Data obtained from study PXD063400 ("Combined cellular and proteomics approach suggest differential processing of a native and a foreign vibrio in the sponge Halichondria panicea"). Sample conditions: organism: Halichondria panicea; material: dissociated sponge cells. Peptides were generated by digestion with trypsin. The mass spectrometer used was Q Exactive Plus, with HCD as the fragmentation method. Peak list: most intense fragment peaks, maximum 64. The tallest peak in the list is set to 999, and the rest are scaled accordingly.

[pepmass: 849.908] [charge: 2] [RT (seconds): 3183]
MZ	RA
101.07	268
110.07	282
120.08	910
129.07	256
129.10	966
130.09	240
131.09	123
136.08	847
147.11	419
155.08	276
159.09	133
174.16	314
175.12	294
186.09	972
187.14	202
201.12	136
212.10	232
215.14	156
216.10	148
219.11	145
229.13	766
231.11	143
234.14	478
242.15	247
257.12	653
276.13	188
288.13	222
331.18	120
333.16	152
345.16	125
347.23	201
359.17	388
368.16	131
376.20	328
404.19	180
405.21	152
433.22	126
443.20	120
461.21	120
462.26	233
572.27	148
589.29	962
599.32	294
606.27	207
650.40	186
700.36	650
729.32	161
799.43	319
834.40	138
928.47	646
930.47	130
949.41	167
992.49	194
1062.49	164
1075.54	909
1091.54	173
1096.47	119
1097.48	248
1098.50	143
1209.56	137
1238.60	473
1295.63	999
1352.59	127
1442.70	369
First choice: GAGAFGYFEVTHDISK
ID confidence: 99%
PTMs: none | Elemental formula: C78H111N19O24 | Theoretical neutral mass: 1697.8049 Da | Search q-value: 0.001 | Order taken from the database: G1-A2
Ions assigned:
mz,ion
1295.63,y11+
186.09,b3+
129.10,y1-H2O+
120.08,Imm-F
1075.54,y9+
136.08,Imm-Y
229.13,a4+
257.12,b4+
700.36,y6+
928.47,y8+
234.14,y2+
1238.60,y10+
147.11,y1+
1442.70,y12+
376.20,a5+
799.43,y7+
599.32,y5+
110.07,Imm-H
101.07,a2+
129.07,b2+
130.09,y1-NH3+
462.26,y4+
606.27,b7-H2O+
347.23,y3+
276.13,int GAF
404.19,b5+
333.16,int GAFG
219.11,int AF
201.12,int VT
368.16,int FGY
1352.59,b13+
433.22,a6+
443.20,b6-H2O+
461.21,b6+